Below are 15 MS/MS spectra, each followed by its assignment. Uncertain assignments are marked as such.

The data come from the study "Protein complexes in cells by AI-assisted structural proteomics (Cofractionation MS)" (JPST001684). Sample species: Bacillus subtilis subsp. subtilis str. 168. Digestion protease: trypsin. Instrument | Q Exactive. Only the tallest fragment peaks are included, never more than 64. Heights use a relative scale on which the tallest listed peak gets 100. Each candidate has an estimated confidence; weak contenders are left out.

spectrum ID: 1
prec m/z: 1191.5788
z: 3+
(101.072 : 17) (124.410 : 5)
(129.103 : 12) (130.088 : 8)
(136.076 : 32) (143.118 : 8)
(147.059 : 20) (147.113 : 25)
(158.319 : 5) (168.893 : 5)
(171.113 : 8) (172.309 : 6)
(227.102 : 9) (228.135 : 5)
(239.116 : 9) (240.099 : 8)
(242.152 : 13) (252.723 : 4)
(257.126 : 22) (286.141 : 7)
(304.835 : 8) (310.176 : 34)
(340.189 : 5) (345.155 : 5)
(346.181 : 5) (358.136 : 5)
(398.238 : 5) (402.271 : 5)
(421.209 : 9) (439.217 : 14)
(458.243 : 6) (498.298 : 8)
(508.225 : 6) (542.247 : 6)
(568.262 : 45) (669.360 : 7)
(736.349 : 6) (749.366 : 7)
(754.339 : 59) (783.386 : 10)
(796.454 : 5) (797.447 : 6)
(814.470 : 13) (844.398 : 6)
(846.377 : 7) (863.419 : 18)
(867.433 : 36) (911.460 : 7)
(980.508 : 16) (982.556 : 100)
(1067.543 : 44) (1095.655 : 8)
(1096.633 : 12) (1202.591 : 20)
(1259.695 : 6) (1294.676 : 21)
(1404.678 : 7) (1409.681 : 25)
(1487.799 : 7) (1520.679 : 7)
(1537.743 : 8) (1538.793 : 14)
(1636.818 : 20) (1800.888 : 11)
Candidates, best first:
* GILC[+71.0371]YQNPEISDIQQYVQDNLSLLWEEYK, probability 90%
Fragment matches: 147.113 = y1; 310.176 = y2; 439.217 = y3; 568.262 = y4; 754.339 = y5; 867.433 = y6; 980.508 = y7; 1067.543 = y8; 1294.676 = y10; 1409.681 = y11; 1537.743 = y12; 1636.818 = y13; 171.113 = b2; 458.243 = b4; 749.366 = b6; 863.419 = b7; 1202.591 = b10; 129.103 = y1-H2O; 130.088 = y1-NH3; 421.209 = y3-H2O; 846.377 = b7-NH3; 143.118 = a2; 227.102 = int. PE; 228.135 = int. VQ; 242.152 = int. IQ; 257.126 = int. QQ; 340.189 = int. PEI; 358.136 = int. QDN; 542.247 = int. PEISD; 101.072 = Imm-Q; 136.076 = Imm-Y

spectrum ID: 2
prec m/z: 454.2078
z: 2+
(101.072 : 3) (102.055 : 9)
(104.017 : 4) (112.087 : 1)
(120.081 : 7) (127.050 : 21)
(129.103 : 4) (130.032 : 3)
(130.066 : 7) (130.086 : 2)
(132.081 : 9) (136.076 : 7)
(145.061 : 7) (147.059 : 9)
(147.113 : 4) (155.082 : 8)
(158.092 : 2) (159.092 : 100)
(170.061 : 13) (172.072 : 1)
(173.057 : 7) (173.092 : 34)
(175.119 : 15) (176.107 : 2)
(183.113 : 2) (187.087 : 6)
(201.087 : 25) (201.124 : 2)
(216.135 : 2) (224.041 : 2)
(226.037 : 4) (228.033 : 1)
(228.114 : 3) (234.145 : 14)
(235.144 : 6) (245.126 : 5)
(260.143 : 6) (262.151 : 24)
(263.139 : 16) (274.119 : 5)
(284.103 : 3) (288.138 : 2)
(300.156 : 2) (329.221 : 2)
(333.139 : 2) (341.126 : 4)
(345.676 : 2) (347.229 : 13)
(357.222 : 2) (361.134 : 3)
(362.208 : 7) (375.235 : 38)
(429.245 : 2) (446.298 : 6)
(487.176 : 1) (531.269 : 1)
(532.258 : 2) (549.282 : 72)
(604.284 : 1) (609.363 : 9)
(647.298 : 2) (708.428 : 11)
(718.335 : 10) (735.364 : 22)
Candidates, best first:
* GDWC[+71.0371]ISR, probability 90%
Fragment matches: 175.119 = y1; 262.151 = y2; 375.235 = y3; 549.282 = y4; 735.364 = y5; 173.057 = b2; 158.092 = y1-NH3; 245.126 = y2-NH3; 357.222 = y3-H2O; 531.269 = y4-H2O; 532.258 = y4-NH3; 718.335 = y5-NH3; 341.126 = b3-H2O; 145.061 = a2; 183.113 = int. IS-H2O; 201.124 = int. IS; 260.143 = int. C[+71.0371]I-CO; 288.138 = int. C[+71.0371]I; 333.139 = int. WC[+71.0371]-CO; 361.134 = int. WC[+71.0371]; 112.087 = Imm-R-NH3; 159.092 = Imm-W

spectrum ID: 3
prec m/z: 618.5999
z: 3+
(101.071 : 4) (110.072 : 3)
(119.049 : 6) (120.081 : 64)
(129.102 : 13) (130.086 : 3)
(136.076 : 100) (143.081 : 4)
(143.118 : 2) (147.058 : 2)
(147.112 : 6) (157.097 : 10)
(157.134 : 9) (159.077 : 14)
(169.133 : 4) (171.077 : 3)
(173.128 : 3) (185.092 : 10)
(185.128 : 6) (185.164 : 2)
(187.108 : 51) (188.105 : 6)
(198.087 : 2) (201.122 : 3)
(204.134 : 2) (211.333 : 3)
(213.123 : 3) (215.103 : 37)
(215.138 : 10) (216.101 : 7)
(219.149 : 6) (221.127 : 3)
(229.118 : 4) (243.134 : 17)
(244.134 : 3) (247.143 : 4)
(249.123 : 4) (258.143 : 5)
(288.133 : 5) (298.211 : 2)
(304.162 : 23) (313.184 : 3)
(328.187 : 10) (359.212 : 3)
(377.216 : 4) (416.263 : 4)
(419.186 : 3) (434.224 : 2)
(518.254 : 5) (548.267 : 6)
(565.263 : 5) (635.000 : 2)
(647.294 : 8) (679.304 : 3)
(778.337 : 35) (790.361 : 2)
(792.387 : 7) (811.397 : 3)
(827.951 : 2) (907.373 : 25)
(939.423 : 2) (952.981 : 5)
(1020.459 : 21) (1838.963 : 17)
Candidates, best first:
* NTYGTGC[+71.0371]FM[+15.9949]LMNTGEK, probability 90%
Fragment matches: 147.112 = y1; 434.224 = y4; 548.267 = y5; 679.304 = y6; 792.387 = y7; 939.423 = y8; 216.101 = b2; 129.102 = y1-H2O; 130.086 = y1-NH3; 258.143 = y2-H2O; 198.087 = b2-H2O; 188.105 = a2; 120.081 = Imm-F; 136.076 = Imm-Y

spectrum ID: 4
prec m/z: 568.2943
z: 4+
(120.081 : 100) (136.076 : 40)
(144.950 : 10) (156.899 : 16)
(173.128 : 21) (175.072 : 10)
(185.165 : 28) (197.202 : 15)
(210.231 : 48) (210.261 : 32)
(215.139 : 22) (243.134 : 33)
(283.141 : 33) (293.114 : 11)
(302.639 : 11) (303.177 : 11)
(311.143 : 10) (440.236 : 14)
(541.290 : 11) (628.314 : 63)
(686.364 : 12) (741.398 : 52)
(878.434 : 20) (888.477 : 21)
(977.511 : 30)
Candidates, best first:
* SSFREGLTVLEYFISTHGAR, probability 90%
Fragment matches: 303.177 = y3; 440.236 = y4; 541.290 = y5; 628.314 = y6; 741.398 = y7; 888.477 = y8; 175.072 = b2; 878.434 = b8; 977.511 = b9; 215.139 = int. LT; 243.134 = int. LE; 293.114 = int. EY; 120.081 = Imm-F; 136.076 = Imm-Y

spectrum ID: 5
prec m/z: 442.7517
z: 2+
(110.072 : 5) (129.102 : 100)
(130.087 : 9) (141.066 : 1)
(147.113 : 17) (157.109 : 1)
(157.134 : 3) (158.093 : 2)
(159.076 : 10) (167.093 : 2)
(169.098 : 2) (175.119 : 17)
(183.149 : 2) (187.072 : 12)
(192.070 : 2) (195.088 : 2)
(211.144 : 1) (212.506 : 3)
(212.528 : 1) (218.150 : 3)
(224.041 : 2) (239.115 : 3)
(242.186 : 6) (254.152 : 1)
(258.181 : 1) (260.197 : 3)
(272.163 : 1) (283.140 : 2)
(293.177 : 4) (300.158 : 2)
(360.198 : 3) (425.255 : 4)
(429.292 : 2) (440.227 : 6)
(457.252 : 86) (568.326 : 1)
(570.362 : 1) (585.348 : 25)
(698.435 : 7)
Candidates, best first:
* DAIKPGQR, probability 99%
Fragment matches: 175.119 = y1; 360.198 = y3; 457.252 = y4; 585.348 = y5; 293.177 = y5++; 698.435 = y6; 187.072 = b2; 300.158 = b3; 157.109 = y1-H2O; 158.093 = y1-NH3; 440.227 = y4-NH3; 568.326 = y5-NH3; 254.152 = b5-H2O++; 159.076 = a2; 272.163 = a3; 242.186 = int. IK; 283.140 = int. PGQ

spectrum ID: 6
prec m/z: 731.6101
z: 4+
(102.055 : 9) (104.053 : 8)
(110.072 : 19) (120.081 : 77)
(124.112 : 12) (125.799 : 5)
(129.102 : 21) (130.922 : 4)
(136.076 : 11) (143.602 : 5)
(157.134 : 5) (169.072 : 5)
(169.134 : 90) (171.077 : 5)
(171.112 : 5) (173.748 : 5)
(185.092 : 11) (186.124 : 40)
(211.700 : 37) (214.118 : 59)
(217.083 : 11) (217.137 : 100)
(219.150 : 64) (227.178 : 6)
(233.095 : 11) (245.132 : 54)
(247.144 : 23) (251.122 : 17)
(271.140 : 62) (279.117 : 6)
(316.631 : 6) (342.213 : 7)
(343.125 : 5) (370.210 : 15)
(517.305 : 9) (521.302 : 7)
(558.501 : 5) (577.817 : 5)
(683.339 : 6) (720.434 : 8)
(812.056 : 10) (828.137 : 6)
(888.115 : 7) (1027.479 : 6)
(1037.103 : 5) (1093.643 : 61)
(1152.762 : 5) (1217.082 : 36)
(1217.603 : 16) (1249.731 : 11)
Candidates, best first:
* IMFVTDEEVDRLYGDEMLHLLQEK, probability 60%
* something else, probability 40%
Fragment matches: 517.305 = y4; 1217.082 = y20++; 245.132 = b2; 129.102 = y1-H2O; 217.137 = a2; 102.055 = Imm-E; 104.053 = Imm-M; 110.072 = Imm-H; 120.081 = Imm-F; 136.076 = Imm-Y

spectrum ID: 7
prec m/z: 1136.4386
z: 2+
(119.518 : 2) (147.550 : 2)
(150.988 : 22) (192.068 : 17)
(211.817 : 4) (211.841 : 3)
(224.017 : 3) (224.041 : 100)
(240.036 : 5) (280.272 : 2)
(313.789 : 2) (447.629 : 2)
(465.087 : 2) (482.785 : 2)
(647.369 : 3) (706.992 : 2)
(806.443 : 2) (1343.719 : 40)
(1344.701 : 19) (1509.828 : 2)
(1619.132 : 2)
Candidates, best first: unidentified

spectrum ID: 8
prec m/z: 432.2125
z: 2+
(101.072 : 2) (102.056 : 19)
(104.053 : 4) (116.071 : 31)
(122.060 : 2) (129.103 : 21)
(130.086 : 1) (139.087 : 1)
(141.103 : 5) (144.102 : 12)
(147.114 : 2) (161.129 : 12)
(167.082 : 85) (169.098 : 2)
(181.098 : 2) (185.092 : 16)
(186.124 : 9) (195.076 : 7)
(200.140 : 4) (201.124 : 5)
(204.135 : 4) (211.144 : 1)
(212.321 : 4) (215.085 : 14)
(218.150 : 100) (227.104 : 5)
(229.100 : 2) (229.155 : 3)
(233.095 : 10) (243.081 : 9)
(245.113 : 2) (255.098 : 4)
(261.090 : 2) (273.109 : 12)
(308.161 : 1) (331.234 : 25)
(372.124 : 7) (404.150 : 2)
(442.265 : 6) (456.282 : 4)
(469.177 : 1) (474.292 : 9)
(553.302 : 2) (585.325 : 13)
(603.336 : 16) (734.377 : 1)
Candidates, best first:
* (+42.01)-M(+15.99)DLDLAK, probability 45%
* something else, probability 55%
Fragment matches: 147.114 = y1; 218.150 = y2; 331.234 = y3; 129.103 = y1-H2O; 130.086 = y1-NH3; 200.140 = y2-H2O; 201.124 = y2-NH3; 104.053 = Imm-M

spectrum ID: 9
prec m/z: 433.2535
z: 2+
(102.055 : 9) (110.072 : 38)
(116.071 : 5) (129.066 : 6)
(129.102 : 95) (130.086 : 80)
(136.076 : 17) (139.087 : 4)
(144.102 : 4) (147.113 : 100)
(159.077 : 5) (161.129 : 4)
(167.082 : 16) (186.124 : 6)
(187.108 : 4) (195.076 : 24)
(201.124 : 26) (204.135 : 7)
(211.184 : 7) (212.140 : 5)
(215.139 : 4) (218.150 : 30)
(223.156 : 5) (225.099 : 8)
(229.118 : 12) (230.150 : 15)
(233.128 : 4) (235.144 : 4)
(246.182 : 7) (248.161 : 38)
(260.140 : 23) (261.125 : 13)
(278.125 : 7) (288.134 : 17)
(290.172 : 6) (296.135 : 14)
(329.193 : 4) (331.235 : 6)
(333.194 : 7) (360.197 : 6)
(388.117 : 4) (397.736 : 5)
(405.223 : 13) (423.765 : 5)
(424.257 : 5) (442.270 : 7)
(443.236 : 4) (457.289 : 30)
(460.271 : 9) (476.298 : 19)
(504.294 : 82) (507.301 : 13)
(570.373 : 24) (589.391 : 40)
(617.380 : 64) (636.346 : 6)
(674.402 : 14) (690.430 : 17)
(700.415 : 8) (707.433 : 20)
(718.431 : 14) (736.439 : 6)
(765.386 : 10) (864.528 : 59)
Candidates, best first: not identified

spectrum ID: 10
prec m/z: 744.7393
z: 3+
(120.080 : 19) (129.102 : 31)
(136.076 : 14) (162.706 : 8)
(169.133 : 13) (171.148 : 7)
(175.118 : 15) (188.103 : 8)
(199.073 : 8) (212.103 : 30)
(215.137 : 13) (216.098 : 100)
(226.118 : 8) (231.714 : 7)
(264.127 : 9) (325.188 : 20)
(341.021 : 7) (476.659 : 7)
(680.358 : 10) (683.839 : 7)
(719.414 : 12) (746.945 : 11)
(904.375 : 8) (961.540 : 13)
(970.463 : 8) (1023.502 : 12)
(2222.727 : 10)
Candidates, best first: none found

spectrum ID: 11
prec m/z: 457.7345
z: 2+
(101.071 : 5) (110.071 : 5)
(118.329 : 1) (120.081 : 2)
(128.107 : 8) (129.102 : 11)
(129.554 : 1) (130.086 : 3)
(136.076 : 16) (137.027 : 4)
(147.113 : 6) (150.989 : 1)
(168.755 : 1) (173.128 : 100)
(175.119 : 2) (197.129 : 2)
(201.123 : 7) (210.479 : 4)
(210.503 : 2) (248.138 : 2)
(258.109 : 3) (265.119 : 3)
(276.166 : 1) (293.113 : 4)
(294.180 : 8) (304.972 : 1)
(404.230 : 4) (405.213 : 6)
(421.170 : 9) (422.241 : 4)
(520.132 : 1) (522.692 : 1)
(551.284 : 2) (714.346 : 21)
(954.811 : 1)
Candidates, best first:
* SIYEQFK, probability 90%
Fragment matches: 147.113 = y1; 294.180 = y2; 422.241 = y3; 551.284 = y4; 714.346 = y5; 201.123 = b2; 129.102 = y1-H2O; 130.086 = y1-NH3; 404.230 = y3-H2O; 405.213 = y3-NH3; 173.128 = a2; 258.109 = int. EQ; 265.119 = int. YE-CO; 293.113 = int. YE; 421.170 = int. YEQ; 101.071 = Imm-Q; 120.081 = Imm-F; 136.076 = Imm-Y

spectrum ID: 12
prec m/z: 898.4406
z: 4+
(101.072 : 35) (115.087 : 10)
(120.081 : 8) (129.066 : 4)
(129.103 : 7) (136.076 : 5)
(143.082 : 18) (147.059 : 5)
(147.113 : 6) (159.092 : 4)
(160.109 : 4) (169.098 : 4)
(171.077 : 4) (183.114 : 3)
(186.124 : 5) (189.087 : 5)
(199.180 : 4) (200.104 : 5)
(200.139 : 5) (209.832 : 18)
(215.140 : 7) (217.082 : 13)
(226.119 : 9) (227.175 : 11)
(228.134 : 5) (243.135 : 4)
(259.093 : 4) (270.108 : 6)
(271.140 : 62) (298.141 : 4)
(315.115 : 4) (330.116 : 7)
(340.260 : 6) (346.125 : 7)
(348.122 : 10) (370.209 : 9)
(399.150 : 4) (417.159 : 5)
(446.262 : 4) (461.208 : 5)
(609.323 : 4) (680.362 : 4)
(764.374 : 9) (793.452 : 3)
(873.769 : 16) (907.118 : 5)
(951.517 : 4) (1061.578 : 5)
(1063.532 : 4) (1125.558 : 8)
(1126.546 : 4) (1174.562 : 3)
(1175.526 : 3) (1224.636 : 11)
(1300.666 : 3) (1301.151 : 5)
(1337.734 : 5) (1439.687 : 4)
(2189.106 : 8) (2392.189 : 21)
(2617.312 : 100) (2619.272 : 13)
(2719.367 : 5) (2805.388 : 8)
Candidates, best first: unidentified

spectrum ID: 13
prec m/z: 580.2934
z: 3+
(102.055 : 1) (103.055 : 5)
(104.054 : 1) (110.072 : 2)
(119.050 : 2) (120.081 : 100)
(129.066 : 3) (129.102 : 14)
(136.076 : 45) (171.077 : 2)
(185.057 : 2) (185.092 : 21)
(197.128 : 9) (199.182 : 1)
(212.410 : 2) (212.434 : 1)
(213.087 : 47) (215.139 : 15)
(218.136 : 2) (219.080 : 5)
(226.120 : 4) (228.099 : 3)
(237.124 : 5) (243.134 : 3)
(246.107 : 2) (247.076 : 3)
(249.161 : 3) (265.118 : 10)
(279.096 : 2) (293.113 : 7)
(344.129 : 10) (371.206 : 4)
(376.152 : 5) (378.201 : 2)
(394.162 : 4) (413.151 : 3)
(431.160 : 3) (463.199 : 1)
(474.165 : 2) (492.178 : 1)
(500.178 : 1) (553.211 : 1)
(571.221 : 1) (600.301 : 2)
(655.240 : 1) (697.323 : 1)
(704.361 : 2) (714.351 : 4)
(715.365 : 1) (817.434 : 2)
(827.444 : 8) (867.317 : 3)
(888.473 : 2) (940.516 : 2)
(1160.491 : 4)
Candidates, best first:
* EIYETYIINTQHSK, probability 90%
Fragment matches: 371.206 = y3; 600.301 = y5; 714.351 = y6; 827.444 = y7; 940.516 = y8; 243.134 = b2; 129.102 = y1-H2O; 697.323 = y6-NH3; 102.055 = a1; 215.139 = a2; 378.201 = a3; 376.152 = int. YET-H2O; 394.162 = int. YET; 110.072 = Imm-H; 136.076 = Imm-Y

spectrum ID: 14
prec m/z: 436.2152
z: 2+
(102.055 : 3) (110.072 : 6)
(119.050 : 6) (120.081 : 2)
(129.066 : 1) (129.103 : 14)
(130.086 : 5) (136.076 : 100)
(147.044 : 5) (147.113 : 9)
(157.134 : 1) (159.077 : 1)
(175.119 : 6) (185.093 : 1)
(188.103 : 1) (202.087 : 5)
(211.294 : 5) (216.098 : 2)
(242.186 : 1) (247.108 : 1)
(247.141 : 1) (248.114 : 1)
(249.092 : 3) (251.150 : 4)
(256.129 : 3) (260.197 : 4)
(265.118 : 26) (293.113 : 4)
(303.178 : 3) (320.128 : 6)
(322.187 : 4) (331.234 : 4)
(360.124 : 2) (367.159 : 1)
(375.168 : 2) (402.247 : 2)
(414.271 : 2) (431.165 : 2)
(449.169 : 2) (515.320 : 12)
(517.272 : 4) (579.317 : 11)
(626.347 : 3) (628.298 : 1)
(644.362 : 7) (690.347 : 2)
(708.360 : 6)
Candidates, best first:
* YETM(+15.99)AIK, probability 90%
Fragment matches: 147.113 = y1; 260.197 = y2; 331.234 = y3; 579.317 = y5; 708.360 = y6; 293.113 = b2; 129.103 = y1-H2O; 130.086 = y1-NH3; 242.186 = y2-H2O; 414.271 = y4-CH4SO; 515.320 = y5-CH4SO; 644.362 = y6-CH4SO; 690.347 = y6-H2O; 265.118 = a2; 249.092 = int. TM(+15.99); 320.128 = int. TM(+15.99)A; 449.169 = int. ETM(+15.99)A; 102.055 = Imm-E; 136.076 = Imm-Y

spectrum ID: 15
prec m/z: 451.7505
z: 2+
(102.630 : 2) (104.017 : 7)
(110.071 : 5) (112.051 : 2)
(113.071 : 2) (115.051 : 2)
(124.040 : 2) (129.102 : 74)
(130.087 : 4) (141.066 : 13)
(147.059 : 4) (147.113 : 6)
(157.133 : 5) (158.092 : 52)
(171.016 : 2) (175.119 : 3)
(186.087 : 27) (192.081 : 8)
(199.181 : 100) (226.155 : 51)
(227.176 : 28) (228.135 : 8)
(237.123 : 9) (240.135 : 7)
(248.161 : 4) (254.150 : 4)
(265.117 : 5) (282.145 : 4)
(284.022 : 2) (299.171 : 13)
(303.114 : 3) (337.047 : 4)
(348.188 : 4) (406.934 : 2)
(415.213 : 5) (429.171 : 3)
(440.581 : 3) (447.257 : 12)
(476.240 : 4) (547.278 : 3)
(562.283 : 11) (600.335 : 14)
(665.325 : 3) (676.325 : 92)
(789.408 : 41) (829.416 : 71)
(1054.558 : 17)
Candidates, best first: no peptide assigned